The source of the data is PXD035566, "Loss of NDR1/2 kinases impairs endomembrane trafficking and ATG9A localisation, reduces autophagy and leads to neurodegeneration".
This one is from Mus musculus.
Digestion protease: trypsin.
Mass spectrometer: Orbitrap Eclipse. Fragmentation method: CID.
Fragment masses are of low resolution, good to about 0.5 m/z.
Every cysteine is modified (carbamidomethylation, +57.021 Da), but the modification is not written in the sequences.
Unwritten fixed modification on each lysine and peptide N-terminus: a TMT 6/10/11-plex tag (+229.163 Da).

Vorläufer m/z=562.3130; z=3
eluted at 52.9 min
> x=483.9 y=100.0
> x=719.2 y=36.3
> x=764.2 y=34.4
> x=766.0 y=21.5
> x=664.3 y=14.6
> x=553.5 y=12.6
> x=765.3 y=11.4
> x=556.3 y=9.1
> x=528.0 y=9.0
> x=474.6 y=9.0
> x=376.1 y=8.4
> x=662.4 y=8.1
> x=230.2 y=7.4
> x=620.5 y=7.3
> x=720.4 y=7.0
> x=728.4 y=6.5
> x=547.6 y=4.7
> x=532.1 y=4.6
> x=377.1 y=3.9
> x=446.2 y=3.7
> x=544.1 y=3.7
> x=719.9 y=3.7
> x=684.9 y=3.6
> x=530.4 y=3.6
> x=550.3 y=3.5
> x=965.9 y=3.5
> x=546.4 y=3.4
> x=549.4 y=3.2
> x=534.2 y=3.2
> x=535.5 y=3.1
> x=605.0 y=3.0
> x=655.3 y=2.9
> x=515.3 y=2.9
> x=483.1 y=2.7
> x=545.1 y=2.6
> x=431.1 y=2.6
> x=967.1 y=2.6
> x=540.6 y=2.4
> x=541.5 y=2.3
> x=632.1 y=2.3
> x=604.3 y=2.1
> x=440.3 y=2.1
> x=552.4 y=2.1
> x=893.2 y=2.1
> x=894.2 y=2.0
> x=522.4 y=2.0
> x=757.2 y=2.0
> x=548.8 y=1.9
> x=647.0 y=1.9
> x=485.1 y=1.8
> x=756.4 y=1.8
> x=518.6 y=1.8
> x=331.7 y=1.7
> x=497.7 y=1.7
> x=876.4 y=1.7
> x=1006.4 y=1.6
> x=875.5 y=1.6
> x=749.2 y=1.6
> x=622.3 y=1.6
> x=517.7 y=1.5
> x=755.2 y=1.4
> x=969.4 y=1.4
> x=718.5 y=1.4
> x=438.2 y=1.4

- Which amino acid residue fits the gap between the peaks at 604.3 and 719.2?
  Peak-to-peak difference 114.9; matches aspartate (D), residue mass 115.0.

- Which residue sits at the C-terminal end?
  It is lysine (K).

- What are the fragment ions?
  376.1,y1
440.3,y5 2+
483.9,y6 2+
620.5,y9 2+
684.9,y10 2+
446.2,b2
604.3,b4
719.2,b5
893.2,b7
655.3,b10 2+
662.4,y3-NH3
474.6,y6-H2O 2+
556.3,prec-H2O 3+

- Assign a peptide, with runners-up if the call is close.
    SETGDSSIFRK (prob. 99%)

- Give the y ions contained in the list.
  y1, y5, y6, y9 and y10.

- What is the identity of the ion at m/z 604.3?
  The peak at m/z 604.3 is b4: the first 4 residues (SETG), charge 1+.